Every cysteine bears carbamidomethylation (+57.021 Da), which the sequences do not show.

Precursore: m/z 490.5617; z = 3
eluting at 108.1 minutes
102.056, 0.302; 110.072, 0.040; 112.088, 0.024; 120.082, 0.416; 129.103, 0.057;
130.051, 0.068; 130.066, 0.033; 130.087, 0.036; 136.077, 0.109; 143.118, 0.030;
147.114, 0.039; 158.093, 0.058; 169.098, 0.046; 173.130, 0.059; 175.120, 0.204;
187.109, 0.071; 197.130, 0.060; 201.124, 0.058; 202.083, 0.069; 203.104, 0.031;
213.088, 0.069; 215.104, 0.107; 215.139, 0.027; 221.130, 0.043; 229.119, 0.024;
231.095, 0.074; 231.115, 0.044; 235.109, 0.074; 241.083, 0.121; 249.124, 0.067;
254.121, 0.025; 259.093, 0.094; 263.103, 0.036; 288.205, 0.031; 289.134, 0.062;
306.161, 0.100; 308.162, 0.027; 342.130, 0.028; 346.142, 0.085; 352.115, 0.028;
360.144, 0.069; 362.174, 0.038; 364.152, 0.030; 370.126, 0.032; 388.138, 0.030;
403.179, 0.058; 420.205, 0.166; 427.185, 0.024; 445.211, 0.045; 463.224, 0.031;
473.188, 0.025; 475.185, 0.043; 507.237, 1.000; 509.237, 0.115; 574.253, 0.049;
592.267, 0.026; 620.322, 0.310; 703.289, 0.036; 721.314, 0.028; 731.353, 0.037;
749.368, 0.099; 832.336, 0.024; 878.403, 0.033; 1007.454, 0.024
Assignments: immonium E 102.056 | immonium R-NH3 112.088 | immonium F 120.082 | y_1-NH3 158.093 | int IS-CO 173.130 | y_1 175.120 | a_2 187.109 | int IS 201.124 | int SN 202.083 | b_2 215.104 | int FT-CO 221.130 | int FT-H2O 231.115 | int DF-CO 235.109 | int EE-H2O 241.083 | int FT 249.124 | y_4^2 254.121 | int EE 259.093 | int DF 263.103 | y_2-NH3 289.134 | y_2 306.161 | int TEE-H2O 342.130 | int DFT-H2O 346.142 | int TEE 360.144 | b_3 362.174 | int DFT 364.152 | int EEE-H2O 370.126 | int EEE 388.138 | y_3-NH3 403.179 | y_3 420.205 | b_4-H2O 445.211 | b_4 463.224 | y_4 507.237 | b_5-H2O 574.253 | b_5 592.267 | y_5 620.322 | b_6 721.314 | y_6-H2O 731.353 | y_6 749.368 | b_7-H2O 832.336 | y_7 878.403 | y_8 1007.454
Rank 1: VDFTEEEISNMR, 99%
Mods: none; Elemental formula: C61H96N16O24S; Matched intensity: 80%; Cleavages seen: 10 of 11; From protein: Ras GTPase-activating-like protein IQGAP2 (IQGAP2, Q13576); Species: Homo sapiens; Residues whose order the peaks leave open: V1-D2

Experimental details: Origin (species): Homo sapiens. The sample: method: Q Exactive, LC-MS/MS. Cleavage enzyme: trypsin. The technique used to fragment the peptides was HCD.